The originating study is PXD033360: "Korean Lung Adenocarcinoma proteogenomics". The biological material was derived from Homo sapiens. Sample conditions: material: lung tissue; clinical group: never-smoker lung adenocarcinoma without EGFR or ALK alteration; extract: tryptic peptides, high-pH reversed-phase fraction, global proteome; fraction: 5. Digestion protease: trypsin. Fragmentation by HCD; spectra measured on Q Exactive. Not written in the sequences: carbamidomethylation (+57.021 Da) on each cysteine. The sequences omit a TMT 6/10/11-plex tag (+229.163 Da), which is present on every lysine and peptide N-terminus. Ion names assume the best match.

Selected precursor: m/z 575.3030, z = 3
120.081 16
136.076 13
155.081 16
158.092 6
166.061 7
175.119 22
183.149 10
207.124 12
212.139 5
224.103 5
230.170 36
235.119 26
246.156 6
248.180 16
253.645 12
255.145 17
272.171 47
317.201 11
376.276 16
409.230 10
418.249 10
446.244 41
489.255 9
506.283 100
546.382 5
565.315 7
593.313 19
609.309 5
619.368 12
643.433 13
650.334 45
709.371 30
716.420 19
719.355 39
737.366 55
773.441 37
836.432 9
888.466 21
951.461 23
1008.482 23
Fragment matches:
- y1, 175.119
- y2, 272.171
- y3, 409.230
- y4, 506.283
- y4 2+, 253.645
- y5, 619.368
- y6, 716.420
- y7, 773.441
- y8, 888.466
- b1, 317.201
- b2, 446.244
- b3, 593.313
- b4, 650.334
- b5, 737.366
- b6, 836.432
- b7, 951.461
- b8, 1008.482
- y1-NH3, 158.092
- y2-NH3, 255.145
- y4-NH3, 489.255
- b5-H2O, 719.355
- a2, 418.249
- a3, 565.315
- a5, 709.371
- internal GP, 155.081
- internal PH-CO, 207.124
- internal PH, 235.119
- imm(F), 120.081
- whole tag, 230.170
Candidate: SEFGSVDGPLPHPR
Reliability: 0.99
Chemical formula: C74[13C]4H119N20[15N]O23 | Error: -1.2 ppm | Matched intensity: 88% | Backbone bonds with an ion: 13 of 13 | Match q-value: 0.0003 | Measured neutral mass: 1722.887 Da | Residues whose order the peaks leave open: none